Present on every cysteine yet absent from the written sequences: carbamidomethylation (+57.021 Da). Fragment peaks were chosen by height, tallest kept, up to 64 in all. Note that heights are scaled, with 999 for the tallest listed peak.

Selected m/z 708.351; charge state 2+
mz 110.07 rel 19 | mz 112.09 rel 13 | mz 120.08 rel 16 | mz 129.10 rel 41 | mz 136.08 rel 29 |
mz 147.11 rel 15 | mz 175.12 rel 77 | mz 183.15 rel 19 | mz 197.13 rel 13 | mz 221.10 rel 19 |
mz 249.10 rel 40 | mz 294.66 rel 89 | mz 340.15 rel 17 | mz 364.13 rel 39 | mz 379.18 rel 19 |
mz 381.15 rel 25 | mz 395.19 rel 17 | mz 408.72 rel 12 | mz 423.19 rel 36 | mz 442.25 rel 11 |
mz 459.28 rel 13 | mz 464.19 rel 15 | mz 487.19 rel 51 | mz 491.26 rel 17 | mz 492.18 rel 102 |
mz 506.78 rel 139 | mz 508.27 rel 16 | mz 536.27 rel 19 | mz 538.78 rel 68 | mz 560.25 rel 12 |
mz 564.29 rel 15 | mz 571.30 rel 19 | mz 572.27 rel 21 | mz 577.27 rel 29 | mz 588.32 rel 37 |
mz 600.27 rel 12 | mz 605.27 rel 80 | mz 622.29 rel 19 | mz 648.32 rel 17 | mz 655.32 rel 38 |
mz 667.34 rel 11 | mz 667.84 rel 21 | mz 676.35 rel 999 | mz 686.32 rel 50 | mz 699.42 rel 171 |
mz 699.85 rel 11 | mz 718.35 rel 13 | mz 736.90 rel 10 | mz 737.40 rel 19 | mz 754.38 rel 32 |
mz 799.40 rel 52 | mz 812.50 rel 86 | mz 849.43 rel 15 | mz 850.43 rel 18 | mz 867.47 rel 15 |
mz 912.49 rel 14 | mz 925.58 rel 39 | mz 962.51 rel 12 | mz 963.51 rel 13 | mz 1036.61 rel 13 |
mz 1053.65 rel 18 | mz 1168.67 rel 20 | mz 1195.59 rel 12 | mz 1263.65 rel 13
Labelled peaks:
mz,ion
175.12,y1 +R
459.28,y3 +QR
588.32,y4 +E
408.72,y6 2+ +LD
538.78,y8 2+ +M(ox)I
340.15,b3 +(pyro)-QLD
487.19,b4 +M(ox)
600.27,b5 +I
442.25,y3-NH3
571.30,y4-NH3
686.32,y5-NH3
799.40,y6-NH3
912.49,y7-NH3
506.78,y8-CH4SO 2+
423.19,b4-CH4SO
536.27,b5-CH4SO
197.13,a2
572.27,a5
676.35,precursor-CH4SO 2+
112.09,Imm-R-NH3
Putative peptide: (pyro)-QLDM(ox)ILDEQRR
Conf.: high
Formula: C58H98N18O21S
Monoisotopic mass: 1414.6875 Da
Intensity explained: 56%
From protein: Protein ERGIC-53 (Lman1, Q9D0F3)
Protein's organism: Mus musculus
Stretches of unproven order: Q1-D3, L6-D7, Q9-R10

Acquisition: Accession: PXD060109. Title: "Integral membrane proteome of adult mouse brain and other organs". The sample was prepared from Mus musculus. The sample: genotype: wild type; material: intestine; extract: integral membrane fraction (carbonate-extracted); time: adult. Cleavage enzyme: trypsin.